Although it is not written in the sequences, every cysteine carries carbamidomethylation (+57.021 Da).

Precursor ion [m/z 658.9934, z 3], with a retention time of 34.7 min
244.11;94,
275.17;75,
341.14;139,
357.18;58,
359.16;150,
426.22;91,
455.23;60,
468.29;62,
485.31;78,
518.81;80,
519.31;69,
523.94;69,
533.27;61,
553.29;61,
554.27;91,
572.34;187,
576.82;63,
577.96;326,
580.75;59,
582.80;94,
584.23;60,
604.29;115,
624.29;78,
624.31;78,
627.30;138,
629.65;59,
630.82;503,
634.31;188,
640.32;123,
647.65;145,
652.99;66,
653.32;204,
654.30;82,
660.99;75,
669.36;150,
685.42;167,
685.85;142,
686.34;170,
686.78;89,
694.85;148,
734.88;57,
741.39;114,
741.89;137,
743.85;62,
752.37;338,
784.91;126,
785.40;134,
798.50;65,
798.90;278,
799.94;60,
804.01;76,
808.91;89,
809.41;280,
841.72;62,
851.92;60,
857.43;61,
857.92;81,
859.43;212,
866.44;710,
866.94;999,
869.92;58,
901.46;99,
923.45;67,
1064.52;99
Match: AGETIDQPVYSFIQHNR 0.99
Modifications: none; Precursor error: -0.6 ppm; Protein match: Uridine kinase (udk, A0A1G5I4F7); Residues: 75-91
Peaks accounted for: 341.14 (b4-18), 357.18 (int(IDQ)), 359.16 (b4), 426.22 (y3), 554.27 (y4), 630.82 (y10(2+)), 652.99 (p-18(3+)), 653.32 (p-17(3+)), 685.85 (y11-18(2+)), 686.34 (y11-17(2+)), 694.85 (y11(2+)), 743.85 (y12-17(2+)), 752.37 (y12(2+)), 808.91 (y13(2+)), 859.43 (y14(2+)), 901.46 (y7), 1064.52 (y8)

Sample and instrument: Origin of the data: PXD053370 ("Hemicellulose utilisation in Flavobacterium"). The sample originates from Flavobacterium sp. F52. Experimental condition: strain: DSM2064 (UW101); material: whole cells; medium: minimal A medium with glucose. The proteins underwent trypsin digestion. Run on Orbitrap Fusion.